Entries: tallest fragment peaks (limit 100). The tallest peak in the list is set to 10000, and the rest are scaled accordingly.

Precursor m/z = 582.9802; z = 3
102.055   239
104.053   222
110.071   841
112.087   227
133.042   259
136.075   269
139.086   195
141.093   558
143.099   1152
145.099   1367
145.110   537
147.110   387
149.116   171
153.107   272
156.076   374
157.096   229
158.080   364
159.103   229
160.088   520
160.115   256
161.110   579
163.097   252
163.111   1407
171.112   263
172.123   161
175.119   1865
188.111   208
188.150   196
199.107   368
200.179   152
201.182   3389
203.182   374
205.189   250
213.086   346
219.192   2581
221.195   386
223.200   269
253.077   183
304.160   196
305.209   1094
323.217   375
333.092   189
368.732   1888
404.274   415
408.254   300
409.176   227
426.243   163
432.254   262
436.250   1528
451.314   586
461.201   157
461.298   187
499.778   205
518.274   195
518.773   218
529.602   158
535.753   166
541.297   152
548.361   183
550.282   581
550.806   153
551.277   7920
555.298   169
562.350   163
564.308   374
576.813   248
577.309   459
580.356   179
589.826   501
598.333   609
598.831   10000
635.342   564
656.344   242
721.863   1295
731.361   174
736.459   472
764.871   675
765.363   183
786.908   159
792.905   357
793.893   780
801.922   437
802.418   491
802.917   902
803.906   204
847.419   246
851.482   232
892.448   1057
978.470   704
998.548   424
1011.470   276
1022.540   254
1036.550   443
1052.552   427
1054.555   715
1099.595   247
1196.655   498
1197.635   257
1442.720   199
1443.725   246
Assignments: 598.83 y(7)++ | 551.28 b(2)+ | 368.73 y(3)++ | 175.12 y(1)+ | 436.25 b(1)+ | 305.21 tag ion | 589.83 y(7)-H2O++ | 1196.66 y(7)+ | 736.46 y(3)+ | 577.31 parent-NH3+++ | 998.55 y(5)+ | 199.11 int(PT) | 213.09 int(DP) | 408.25 a(1)+ | 1011.47 b(6)+ | 171.11 int(PT-CO) | 1022.54 int(PTFDK[iTRAQ8plex]E) | 1099.60 y(6)+ | 656.34 y(8)++ | 102.06 imm(E) | 851.48 y(4)+ | 112.09 imm(R-NH3) | 104.05 imm(M) | 499.78 y(5)++ | 304.16 y(2)+ | 731.36 b(4)-H2O+ | 426.24 y(4)++ | 562.35 int(K[iTRAQ8plex]E) | 786.91 b(8)++ | 461.20 int(DPTF) | 541.30 y(6)-H2O++
Matches:
1. [iTRAQ8plex]-MDPTFDK[iTRAQ8plex]ER - 99%
Chemical formula: C62[13C]14H123N19[15N]2O23S | Theoretical neutral mass: 1745.9232 Da | Error: -2.5 ppm | Backbone bonds with an ion: 8 of 8 | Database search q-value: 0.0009 | Precursor neutral mass: 1745.919 Da

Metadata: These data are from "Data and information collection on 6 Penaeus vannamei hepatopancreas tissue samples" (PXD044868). This sample is of Penaeus vannamei origin. Recorded for this sample: material: hepatopancreas; treatment: white spot syndrome virus infection; time: 12 h post infection. The sample was digested using trypsin. The instrument in this experiment was Q Exactive HF.